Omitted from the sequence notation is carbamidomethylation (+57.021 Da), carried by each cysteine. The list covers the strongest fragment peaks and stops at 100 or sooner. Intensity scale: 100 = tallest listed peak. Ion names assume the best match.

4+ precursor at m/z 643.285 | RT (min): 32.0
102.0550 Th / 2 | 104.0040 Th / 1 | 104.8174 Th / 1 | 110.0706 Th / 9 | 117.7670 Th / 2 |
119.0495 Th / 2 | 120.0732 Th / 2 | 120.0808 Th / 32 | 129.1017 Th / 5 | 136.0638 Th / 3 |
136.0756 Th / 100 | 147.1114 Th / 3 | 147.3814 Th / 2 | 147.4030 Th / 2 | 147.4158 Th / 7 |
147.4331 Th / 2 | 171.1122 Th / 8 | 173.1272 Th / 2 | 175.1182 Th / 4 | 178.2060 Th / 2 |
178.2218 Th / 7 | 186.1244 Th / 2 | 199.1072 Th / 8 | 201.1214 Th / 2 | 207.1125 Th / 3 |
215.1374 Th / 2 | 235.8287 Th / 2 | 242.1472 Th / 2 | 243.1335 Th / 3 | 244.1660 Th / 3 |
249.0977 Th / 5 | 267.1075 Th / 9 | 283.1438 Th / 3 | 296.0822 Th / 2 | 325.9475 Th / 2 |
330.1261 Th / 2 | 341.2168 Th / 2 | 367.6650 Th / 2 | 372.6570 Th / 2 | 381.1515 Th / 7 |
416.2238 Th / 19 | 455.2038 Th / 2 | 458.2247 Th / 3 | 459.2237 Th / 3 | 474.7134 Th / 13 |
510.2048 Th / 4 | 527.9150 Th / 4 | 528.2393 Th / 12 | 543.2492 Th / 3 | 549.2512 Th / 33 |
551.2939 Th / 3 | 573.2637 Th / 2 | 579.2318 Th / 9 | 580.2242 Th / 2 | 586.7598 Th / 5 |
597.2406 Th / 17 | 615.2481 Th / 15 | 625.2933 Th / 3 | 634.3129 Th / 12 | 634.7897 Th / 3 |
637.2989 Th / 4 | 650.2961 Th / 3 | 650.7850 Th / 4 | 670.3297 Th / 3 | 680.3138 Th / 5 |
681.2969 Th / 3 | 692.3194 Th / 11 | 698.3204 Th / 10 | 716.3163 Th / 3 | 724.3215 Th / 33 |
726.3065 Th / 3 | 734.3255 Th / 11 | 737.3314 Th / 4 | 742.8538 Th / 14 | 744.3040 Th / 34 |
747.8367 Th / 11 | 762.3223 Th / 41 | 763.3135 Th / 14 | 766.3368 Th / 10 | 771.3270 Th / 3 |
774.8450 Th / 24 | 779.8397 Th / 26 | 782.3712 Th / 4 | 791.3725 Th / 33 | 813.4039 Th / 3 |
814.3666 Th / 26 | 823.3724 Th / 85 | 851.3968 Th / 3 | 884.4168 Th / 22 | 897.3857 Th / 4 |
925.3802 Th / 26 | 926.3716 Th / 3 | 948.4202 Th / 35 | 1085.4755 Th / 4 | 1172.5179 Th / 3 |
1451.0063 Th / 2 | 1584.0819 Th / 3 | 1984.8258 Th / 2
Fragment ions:
- 175.1182: y1 +R
- 416.2238: y4 +PGS
- 650.2961: y6 +SM(ox)
- 737.3314: y7 +S
- 948.4202: y9 +PN
- 474.7134: y9++
- 1085.4755: y10 +H
- 543.2492: y10++
- 1172.5179: y11 +S
- 586.7598: y11++
- 650.7850: y12++ +Q
- 724.3215: y13++ +F
- 774.8450: y14++ +T
- 823.3724: y15++ +P
- 549.2512: y15+++
- 814.3666: y21+++
- 267.1075: b2 +EH
- 381.1515: b3 +N
- 615.2481: b5 +FS
- 762.3223: b6 +F
- 925.3802: b7 +Y
- 884.4168: y9-CH4SO
- 692.3194: y13-CH4SO++
- 742.8538: y14-CH4SO++
- 766.3368: y14-NH3++
- 791.3725: y15-CH4SO++
- 249.0977: b2-H2O
- 510.2048: b4-H2O
- 597.2406: b5-H2O
- 744.3040: b6-H2O
- 372.6570: b6-H2O++
- 734.3255: b12-H2O++
- 102.0550: a1
- 897.3857: a7
- 171.1122: PT-CO internal
- 199.1072: PT internal
- 698.3204: PTFQSH internal
- 110.0706: H immonium
- 120.0808: F immonium
- 136.0756: Y immonium
- 763.3135: b6 13C
- 926.3716: b7 13C
Call: EHNFSFYPTFQSHPNSSM(ox)PGSR, probability 99%
Mods: oxidation on M18
Theoretical neutral mass: 2569.1081 Da
Intensity explained: 78%
Bonds covered: 16 of 21
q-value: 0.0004
Measured neutral mass: 2569.111 Da

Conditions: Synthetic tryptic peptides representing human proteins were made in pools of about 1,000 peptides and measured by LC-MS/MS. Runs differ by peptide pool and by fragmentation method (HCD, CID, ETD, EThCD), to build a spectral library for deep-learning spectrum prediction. Synthetic tryptic peptide pools, 1 h LC gradient, Orbitrap Fusion Lumos, DDA with HCD, ion trap CID, ETD fragmentation methods. Conditions of this sample: run type: standard; material: synthetic tryptic peptide pool. The method of fragmentation was HCD. The peptides are synthetic standards.